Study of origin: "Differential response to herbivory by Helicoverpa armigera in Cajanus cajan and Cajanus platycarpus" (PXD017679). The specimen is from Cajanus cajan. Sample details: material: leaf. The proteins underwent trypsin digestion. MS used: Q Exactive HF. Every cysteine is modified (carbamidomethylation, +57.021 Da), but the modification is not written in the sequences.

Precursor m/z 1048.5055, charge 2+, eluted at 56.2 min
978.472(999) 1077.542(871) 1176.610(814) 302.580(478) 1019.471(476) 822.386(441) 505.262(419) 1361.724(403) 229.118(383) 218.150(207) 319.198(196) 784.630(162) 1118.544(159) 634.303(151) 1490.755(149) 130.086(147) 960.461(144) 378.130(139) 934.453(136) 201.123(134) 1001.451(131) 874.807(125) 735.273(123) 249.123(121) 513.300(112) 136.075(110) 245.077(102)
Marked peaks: 218.150 is y2, 319.198 is y3, 505.262 is y5, 634.303 is y6, 822.386 is y8, 978.472 is y10, 1077.542 is y11, 1176.610 is y12, 1361.724 is y14, 1490.755 is y15, 934.453 is y18²⁺, 229.118 is b2, 1019.471 is b9, 1118.544 is b10, 130.086 is y1-NH3, 960.461 is y10-H2O, 1001.451 is b9-H2O, 201.123 is a2, 245.077 is internal DE, 378.130 is internal FDD
Peptide candidates:
1. VEFDDEGKVVGVTSEGETAK (99%)
Calculated mass: 2094.9957 Da | Explained intensity: 84% | Bond coverage: 11 of 19 | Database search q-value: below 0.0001 | Species: Cajanus cajan | Precursor neutral mass: 2094.996 Da | Residues whose order the peaks leave open: V1-E2, F3-D5, G7-K8, G11-V12, T13-S14, G16-E17, A19-K20